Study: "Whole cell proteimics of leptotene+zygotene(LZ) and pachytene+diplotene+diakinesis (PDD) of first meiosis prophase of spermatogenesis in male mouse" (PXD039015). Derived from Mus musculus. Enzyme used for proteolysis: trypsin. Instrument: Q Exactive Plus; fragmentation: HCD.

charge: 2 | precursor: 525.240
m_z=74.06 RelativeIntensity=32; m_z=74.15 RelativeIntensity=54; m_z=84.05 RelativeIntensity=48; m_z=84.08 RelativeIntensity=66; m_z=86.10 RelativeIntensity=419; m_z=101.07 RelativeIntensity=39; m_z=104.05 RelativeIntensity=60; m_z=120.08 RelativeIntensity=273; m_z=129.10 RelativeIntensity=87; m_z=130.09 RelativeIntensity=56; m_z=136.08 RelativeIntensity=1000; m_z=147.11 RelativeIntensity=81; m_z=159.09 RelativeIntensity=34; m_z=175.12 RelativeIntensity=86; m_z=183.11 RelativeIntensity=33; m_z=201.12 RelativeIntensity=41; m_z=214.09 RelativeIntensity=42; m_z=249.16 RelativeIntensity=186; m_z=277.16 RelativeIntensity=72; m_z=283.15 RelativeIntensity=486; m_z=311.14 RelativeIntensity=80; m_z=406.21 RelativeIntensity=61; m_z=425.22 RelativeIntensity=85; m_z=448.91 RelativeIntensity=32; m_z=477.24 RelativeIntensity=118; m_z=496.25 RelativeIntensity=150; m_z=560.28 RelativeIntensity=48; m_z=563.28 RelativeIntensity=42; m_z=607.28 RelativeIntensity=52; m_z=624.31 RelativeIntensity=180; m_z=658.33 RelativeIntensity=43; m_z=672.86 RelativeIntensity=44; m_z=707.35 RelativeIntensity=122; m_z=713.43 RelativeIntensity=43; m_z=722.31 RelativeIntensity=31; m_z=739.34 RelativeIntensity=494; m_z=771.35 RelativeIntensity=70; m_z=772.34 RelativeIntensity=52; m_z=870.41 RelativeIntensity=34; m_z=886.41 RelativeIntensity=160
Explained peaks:
  175.12 y1
  425.22 y3
  496.25 y4
  624.31 y5
  739.34 y6
  886.41 y7
  311.14 b2
  607.28 y5-NH3
  722.31 y6-NH3
  283.15 a2
  84.05 imm. Q-NH3
  101.07 imm. Q
  120.08 imm. F
  136.08 imm. Y
Likeliest peptide: YFDQASYR
Probability: 99%
Not ruled out: none found
PTMs: none
Theoretical neutral mass: 1048.4614 Da
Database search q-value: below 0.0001
Source protein: Transketolase-like protein 1 (Tktl1, Q99MX0)
Residues: 111-118
Organism: Mus musculus
Neutral mass: 1048.465 Da
Residues whose order the peaks leave open: S6-Y7